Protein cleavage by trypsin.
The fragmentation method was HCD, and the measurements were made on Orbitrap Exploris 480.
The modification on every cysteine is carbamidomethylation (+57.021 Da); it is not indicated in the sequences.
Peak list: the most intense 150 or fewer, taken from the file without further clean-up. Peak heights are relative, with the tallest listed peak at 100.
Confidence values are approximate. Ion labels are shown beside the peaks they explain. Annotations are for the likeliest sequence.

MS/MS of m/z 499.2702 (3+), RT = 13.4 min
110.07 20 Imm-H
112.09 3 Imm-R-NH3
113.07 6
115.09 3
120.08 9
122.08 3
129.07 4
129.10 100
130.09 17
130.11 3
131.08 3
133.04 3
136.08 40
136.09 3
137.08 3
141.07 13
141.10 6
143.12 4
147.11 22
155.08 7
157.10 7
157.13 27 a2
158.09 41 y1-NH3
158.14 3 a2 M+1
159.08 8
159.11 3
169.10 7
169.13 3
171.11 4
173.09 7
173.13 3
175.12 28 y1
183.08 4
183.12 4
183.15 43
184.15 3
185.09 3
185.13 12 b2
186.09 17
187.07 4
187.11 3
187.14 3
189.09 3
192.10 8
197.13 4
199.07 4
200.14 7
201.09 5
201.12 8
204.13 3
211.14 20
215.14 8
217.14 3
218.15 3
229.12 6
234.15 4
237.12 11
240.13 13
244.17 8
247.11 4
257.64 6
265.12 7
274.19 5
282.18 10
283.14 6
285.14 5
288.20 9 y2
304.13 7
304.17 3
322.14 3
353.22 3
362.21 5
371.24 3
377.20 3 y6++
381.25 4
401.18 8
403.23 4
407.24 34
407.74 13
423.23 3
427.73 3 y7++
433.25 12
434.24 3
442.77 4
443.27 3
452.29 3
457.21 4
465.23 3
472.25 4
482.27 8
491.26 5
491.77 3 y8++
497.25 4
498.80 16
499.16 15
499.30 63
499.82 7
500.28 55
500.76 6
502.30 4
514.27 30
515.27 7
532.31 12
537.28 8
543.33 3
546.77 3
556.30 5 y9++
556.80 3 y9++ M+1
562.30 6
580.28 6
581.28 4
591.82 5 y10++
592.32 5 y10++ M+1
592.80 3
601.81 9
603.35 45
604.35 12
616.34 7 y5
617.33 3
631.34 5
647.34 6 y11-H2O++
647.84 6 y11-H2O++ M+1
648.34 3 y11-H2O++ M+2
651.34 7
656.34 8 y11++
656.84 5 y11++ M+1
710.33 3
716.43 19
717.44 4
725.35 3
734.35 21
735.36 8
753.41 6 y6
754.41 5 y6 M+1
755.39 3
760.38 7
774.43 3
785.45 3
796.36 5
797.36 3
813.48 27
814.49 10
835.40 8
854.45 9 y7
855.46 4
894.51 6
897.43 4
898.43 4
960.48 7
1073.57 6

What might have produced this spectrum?
ALEAEKTHAQELR [0.90]

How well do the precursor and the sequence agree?
The theoretical m/z is 499.2670, which gives an error of +6.5 ppm.

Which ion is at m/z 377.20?
That peak, m/z 377.20, is y6++: the last 6 residues (HAQELR), charge 2+.

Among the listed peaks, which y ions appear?
y1, y2, y5, y6, y7, y8, y9, y10 and y11.

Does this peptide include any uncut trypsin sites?
n = 1; after K6.